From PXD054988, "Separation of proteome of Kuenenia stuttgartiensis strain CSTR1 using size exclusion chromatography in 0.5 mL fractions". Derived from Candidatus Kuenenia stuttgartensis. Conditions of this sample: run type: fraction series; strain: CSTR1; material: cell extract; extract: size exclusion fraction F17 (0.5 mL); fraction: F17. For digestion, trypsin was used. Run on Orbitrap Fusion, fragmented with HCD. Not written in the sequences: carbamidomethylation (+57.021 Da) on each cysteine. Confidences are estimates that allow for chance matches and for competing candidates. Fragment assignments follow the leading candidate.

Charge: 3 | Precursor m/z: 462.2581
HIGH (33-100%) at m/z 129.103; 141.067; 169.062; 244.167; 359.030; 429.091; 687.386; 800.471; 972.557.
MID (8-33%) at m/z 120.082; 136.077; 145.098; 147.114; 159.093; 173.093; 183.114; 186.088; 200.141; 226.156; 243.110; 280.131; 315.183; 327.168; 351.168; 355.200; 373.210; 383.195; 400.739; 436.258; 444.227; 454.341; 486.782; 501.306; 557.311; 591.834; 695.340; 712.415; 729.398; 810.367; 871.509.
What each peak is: 147.11 -> y1, 244.17 -> y2, 373.21 -> y3, 501.31 -> y4, 687.39 -> y5, 800.47 -> y6, 400.74 -> y6²⁺, 871.51 -> y7, 436.26 -> y7²⁺, 972.56 -> y8, 486.78 -> y8²⁺, 186.09 -> b2, 129.10 -> y1-H2O, 226.16 -> y2-H2O, 355.20 -> y3-H2O, 591.83 -> y10-NH3²⁺, 169.06 -> b2-NH3, 145.10 -> TA-CO internal, 173.09 -> TA internal, 243.11 -> NQ internal, 315.18 -> WK internal, 444.23 -> WKE internal, 557.31 -> LWKE internal, 159.09 -> immonium W
Peptide: ANQVTALWKEPK, probability 99%
Modifications: none; Chemical formula: C63H101N17O18; Backbone bonds with an ion: 9 of 11; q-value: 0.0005; Neutral mass: 1383.752 Da